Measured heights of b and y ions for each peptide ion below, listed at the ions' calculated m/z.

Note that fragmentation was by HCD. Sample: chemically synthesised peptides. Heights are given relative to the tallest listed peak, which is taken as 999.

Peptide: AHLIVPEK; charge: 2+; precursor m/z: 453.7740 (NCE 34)
147.1128 293 y1
209.1033 813 b2
276.1554 83 y2
322.1874 377 b3
373.2082 999 y3
418.2554 250 y7++
435.2714 181 b4
472.2766 145 y4
534.3398 198 b5
585.3607 73 y5
698.4447 224 y6

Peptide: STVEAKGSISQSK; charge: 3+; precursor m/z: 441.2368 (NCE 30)
147.1128 95 y1
189.0870 401 b2
225.1214 11 y4++
234.1448 239 y2
281.6634 7 y5++
288.1554 7 b3
362.2034 62 y3
417.1980 9 b4
417.7376 252 y8++
449.2354 341 y4
453.2562 487 y9++
488.2351 6 b5
517.7775 490 y10++
562.3195 105 y5
567.3117 999 y11++
617.8355 151 y12++
649.3515 135 y6
673.3515 31 b7
706.3730 869 y7
760.3835 26 b8
834.4680 182 y8
905.5051 237 y9
1034.5476 65 y10

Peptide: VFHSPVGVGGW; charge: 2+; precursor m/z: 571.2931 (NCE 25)
205.0972 999 y1
247.1441 10 b2
262.1186 516 y2
319.1401 605 y3
362.6925 11 b7++
384.2030 86 b3
412.2267 17 b8++
418.2085 70 y4
440.7374 35 b9++
469.2481 38 b10++
471.2350 206 b4
475.2299 145 y5
521.7589 2 y10++
568.2878 16 b5
574.2984 8 y6
667.3562 145 b6
671.3511 22 y7
724.3777 107 b7
758.3832 11 y8
823.4461 428 b8
880.4676 167 b9
895.4421 11 y9
937.4890 252 b10
1042.5105 7 y10

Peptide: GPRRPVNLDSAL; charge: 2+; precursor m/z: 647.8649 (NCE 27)
132.1019 17 y1
203.1390 26 y2
311.1826 14 b3
389.2275 27 b7++
445.7696 18 b8++
467.2837 66 b4
503.2831 999 b9++
546.7991 38 b10++
570.8278 38 y10++
582.3176 93 b11++
619.3542 21 y11++
828.4462 27 y8

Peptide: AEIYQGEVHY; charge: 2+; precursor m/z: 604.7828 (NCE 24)
182.0812 20 y1
201.0870 999 b2
314.1711 614 b3
319.1401 200 y2
366.6692 37 y6++
418.2085 97 y3
448.2009 145 y7++
477.2344 118 b4
504.7429 384 y8++
514.2458 25 b9++
547.2511 48 y4
569.2642 42 y9++
604.2725 771 y5
605.2930 349 b5
662.3144 12 b6
732.3311 414 y6
791.3570 12 b7
890.4254 9 b8
895.3945 915 y7
1008.4785 365 y8
1027.4844 8 b9
1137.5211 8 y9

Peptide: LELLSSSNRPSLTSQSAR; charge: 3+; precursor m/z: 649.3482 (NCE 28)
175.1190 24 y1
243.1339 331 b2
356.2180 169 b3
469.3021 16 b4
548.2787 14 y5
551.8018 10 y10++
556.3341 18 b5
608.8233 17 y11++
649.3264 999 y6
652.3393 72 y12++
695.8553 147 y13++
739.3713 704 y14++
795.9133 379 y15++
852.4554 532 y16++
916.9767 107 y17++
946.4952 16 y9

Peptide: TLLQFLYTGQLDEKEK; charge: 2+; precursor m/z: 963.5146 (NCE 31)
147.1128 66 y1
215.1390 999 b2
276.1554 63 y2
328.2231 304 b3
404.2504 175 y3
456.2816 203 b4
524.2695 16 y9++
533.2930 305 y4
603.3501 224 b5
605.8011 37 y10++
648.3199 209 y5
662.3432 35 y11++
716.4341 56 b6
735.8774 66 y12++
761.4039 168 y6
799.9067 58 y13++
856.4487 116 y14++
879.4974 21 b7
889.4625 64 y7
890.4618 35 b15++
912.9907 17 y15++
946.4840 474 y8
1047.5317 628 y9
1210.5950 891 y10
1323.6791 523 y11
1470.7474 453 y12
1598.8060 117 y13
1711.8901 42 y14

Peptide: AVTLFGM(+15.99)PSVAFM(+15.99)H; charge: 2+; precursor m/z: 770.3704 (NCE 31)
156.0768 276 y1
171.1128 366 b2
272.1605 887 b3
303.1122 236 y2
385.2445 190 b4
402.6891 56 y7++
450.1806 273 y3
476.2068 47 y8++
504.7175 12 y9++
521.2177 397 y4
532.3130 43 b5
578.2517 83 y10++
589.3344 64 b6
620.2861 106 y5
634.7938 28 y11++
685.3176 28 y12++
707.3181 71 y6
736.3698 46 b7
804.3709 999 y7
920.4546 9 b9
951.4063 73 y8
1008.4277 395 y9
1155.4962 253 y10
1237.6285 5 b12
1268.5802 39 y11
1369.6279 34 y12

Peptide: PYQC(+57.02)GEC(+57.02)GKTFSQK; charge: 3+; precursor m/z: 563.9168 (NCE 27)
147.1128 137 y1
261.1234 359 b2
275.1714 28 y2
305.6634 12 y5++
362.2034 68 y3
369.7109 18 y6++
389.1819 189 b3
398.2216 33 y7++
478.2369 181 y8++
509.2718 52 y4
542.7582 24 y9++
549.2126 65 b4
571.2690 192 y10++
591.2393 30 b10++
606.2341 33 b5
610.3195 167 y5
651.2843 671 y11++
664.7736 22 b11++
708.2896 50 b12++
715.3136 965 y12++
735.2767 105 b6
738.4145 30 y6
772.3188 47 b13++
795.4359 75 y7
796.8452 999 y13++
895.3073 24 b7
952.3287 25 b8
955.4666 66 y8
1080.4237 14 b9
1084.5092 10 y9
1141.5306 52 y10
1301.5613 35 y11

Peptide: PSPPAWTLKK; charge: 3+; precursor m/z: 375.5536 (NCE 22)
147.1128 68 y1
185.0921 266 b2
245.1734 97 y4++
275.2078 54 y2
282.1448 19 b3
338.2130 105 y5++
379.1976 57 b4
388.2918 124 y3
422.2580 116 y7++
450.2347 301 b5
470.7844 999 y8++
489.3395 320 y4
514.3004 272 y9++
636.3140 57 b6
675.4188 90 y5
746.4559 19 y6
843.5087 98 y7
850.4457 8 b8

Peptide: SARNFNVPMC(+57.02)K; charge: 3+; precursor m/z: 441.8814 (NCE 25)
147.1128 38 y1
158.0924 2 b3++
159.0764 14 b2
268.1220 302 y4++
288.6481 13 b5++
307.1435 207 y2
315.1775 9 b3
317.6562 11 y5++
345.6695 182 b6++
395.2037 78 b7++
429.2205 28 b4
438.1839 148 y3
443.7301 4 b8++
535.2367 999 y4
576.2889 68 b5
583.2839 13 y9++
618.8024 8 y10++
634.3051 44 y5
690.3318 490 b6
748.3480 6 y6
789.4002 74 b7
1017.4935 1 b9